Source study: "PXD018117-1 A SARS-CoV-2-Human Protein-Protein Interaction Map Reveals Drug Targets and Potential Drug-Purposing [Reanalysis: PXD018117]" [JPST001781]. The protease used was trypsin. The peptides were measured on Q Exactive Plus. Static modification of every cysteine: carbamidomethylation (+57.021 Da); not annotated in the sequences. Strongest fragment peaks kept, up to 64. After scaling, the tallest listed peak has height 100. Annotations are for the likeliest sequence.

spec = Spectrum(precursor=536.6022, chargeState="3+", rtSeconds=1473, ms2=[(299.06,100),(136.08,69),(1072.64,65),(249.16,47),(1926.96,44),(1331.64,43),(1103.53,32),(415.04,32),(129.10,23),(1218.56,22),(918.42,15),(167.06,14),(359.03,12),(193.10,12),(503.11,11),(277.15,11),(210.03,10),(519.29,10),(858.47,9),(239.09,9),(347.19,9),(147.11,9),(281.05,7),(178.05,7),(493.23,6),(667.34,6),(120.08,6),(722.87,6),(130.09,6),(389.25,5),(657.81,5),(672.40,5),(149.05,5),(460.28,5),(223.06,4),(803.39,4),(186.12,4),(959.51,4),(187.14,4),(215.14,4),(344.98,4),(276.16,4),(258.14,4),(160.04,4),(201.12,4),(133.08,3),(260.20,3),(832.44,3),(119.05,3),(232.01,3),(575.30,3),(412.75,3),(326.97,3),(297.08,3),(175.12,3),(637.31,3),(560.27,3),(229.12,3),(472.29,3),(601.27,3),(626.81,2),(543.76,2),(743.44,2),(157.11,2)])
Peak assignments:
147.11	y1
276.16	y2
347.19	y3
460.28	y4
575.30	y5
803.39	y7
918.42	y8
1103.53	y10
1218.56	y11
1331.64	y12
722.87	y13^2
277.15	b2
129.10	y1-H2O
130.09	y1-NH3
258.14	y2-H2O
543.76	y10-NH3^2
601.27	y11-NH3^2
657.81	b12-H2O^2
249.16	a2
136.08	imm Y
Likeliest peptide: YILDGKDNNDIAEK 99%
Mods: none; Elemental formula: C69H110N18O26; Precursor error: +0.6 ppm; Intensity explained: 41%; Bond coverage: 11 of 13; Precursor neutral mass: 1606.785 Da